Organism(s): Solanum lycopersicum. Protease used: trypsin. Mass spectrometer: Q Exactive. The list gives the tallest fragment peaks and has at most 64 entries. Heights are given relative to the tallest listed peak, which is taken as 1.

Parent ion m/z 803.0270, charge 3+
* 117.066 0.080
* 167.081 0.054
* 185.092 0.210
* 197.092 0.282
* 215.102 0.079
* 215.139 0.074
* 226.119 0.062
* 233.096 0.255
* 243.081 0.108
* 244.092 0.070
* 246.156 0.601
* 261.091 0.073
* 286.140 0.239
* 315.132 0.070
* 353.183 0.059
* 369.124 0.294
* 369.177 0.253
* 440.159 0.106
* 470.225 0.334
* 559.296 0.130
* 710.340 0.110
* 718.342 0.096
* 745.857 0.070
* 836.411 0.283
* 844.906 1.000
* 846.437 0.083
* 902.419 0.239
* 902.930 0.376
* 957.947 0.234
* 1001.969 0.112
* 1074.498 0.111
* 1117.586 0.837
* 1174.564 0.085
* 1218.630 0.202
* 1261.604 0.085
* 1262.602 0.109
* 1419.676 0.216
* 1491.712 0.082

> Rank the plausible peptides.
EMGSAQDPTASASQAEKEEVDAR
Confidence: confident, 99%

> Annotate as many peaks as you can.
internal VD (215.10), a2 (233.10), b2-H2O (243.08), internal QD (244.09), y2 (246.16), b2 (261.09), internal VDA (286.14), internal AQD (315.13), y13^2 (710.34), y6 (718.34), y14^2 (745.86), y16^2 (844.91), y7 (846.44), y17^2 (902.42), y18-NH3^2 (957.95), y19^2 (1001.97), y10 (1174.56), y11 (1261.60), y11 13C (1262.60), y13 (1419.68)